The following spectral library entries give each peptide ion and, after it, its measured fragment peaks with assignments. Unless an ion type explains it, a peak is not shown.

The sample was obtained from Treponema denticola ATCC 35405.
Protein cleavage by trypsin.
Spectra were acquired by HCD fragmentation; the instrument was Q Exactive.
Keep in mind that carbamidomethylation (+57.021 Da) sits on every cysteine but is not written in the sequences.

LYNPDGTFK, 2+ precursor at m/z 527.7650
- 120.08/95 "imm(F)"
- 129.10/156 "y1-H2O"
- 130.09/72 "y1-NH3"
- 136.08/1000 "imm(Y)"
- 147.11/91 "y1"
- 184.11/11 "int NP-CO"
- 185.09/11 "int PD-CO"
- 212.10/15 "int NP"
- 213.09/35 "int PD"
- 249.16/452 "a2"
- 256.09/13 "int DGT-H2O"
- 270.11/64 "int PDG"
- 274.10/20 "int DGT"
- 276.17/18 "y2-H2O"
- 277.15/107 "b2"
- 278.11/56 "int YN"
- 294.18/112 "y2"
- 327.13/18 "int NPD"
- 332.67/13 "y6 2+"
- 371.16/70 "int PDGT"
- 395.23/33 "y3"
- 434.24/61 "y4-H2O"
- 452.25/207 "y4"
- 518.23/20 "int PDGTF"
- 567.28/51 "y5"
- 646.32/55 "y6-H2O"
- 664.33/271 "y6"
- 760.36/32 "y7-H2O"
- 761.35/48 "b7"
- 778.37/86 "y7"
Probability correct: 0.99

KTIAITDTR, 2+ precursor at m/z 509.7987
- 157.13/33 "int IA-CO"
- 158.09/45 "y1-NH3"
- 175.12/129 "y1"
- 185.13/78 "int IA"
- 187.14/70 "int TI-CO"
- 197.13/30 "int TI-H2O"
- 212.14/47 "b2-H2O"
- 213.12/31 "b2-NH3"
- 215.14/61 "int TI"
- 217.08/18 "int TD"
- 230.15/48 "b2"
- 259.14/64 "y2-NH3"
- 268.17/19 "int TIA-H2O"
- 276.17/1000 "y2"
- 286.18/76 "int TIA"
- 325.22/10 "b3-H2O"
- 374.17/27 "y3-NH3"
- 391.19/24 "y3"
- 399.26/16 "int TIAI"
- 475.21/40 "y4-NH3"
- 492.24/58 "y4"
- 605.33/123 "y5"
- 676.36/293 "y6"
- 789.45/334 "y7"
- 872.48/49 "y8-H2O"
- 890.50/286 "y8"
Probability correct: 0.99

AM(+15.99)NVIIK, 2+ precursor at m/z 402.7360
- 129.10/1000 "y1-H2O"
- 130.09/796 "y1-NH3"
- 147.11/992 "y1"
- 155.08/303 "b2-CH4SO"
- 219.08/226 "b2"
- 260.20/489 "y2"
- 269.13/118 "b3-CH4SO"
- 333.12/173 "b3"
- 368.19/216 "b4-CH4SO"
- 373.28/194 "y3"
- 432.19/133 "b4"
- 472.35/86 "y4"
- 481.28/154 "b5-CH4SO"
- 586.39/164 "y5"
Probability correct: 0.99